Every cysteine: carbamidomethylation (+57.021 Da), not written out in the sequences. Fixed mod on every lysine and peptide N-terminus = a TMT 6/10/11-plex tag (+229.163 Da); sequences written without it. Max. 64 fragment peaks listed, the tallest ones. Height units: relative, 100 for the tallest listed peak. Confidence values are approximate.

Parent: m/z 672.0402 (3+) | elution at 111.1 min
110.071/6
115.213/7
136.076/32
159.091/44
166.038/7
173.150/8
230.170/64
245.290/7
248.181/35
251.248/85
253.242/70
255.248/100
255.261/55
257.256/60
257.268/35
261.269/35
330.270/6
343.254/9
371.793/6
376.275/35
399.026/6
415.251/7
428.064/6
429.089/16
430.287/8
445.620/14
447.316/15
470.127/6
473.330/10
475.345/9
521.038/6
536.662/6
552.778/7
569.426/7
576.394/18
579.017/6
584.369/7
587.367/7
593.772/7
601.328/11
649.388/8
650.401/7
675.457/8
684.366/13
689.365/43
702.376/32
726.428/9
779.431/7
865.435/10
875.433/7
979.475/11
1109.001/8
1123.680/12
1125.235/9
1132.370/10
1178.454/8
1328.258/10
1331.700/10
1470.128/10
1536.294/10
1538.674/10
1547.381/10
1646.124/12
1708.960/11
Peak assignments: 136.076 (imm. Y), 159.091 (imm. W), 230.170 (tag ion), 376.275 (y(1)), 415.251 (b(3)), 475.345 (y(2)), 576.394 (y(3)), 601.328 (b(4)), 675.457 (y(4)), 684.366 (b(5)-H2O), 702.376 (b(5)), 865.435 (b(6)), 979.475 (b(7))
Peptide candidates:
  GGAWTYNTTSAVTVK, probability 0.99
Chemical formula: C85[13C]8H146N20[15N]2O27 | Theoretical neutral mass: 2013.0937 Da | Intensity explained: 25% | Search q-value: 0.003 | Protein match: Large ribosomal subunit protein eL43 (A0A3Q2FY37) | Organism: Cyprinodon variegatus | Observed mass: 2013.099 Da | Termini: one end was not made by the enzyme

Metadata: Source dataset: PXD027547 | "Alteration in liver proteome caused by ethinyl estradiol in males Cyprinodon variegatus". Biological source: Cyprinodon variegatus. Experimental condition: run type: fraction series; material: liver; sex: male; TMT mix: 5 ethinyl estradiol 100 ng/L pools and 5 solvent control (DMSO) pools; time: 7 days exposure. Cleaved with trypsin. Analysis was carried out on LTQ Orbitrap Elite.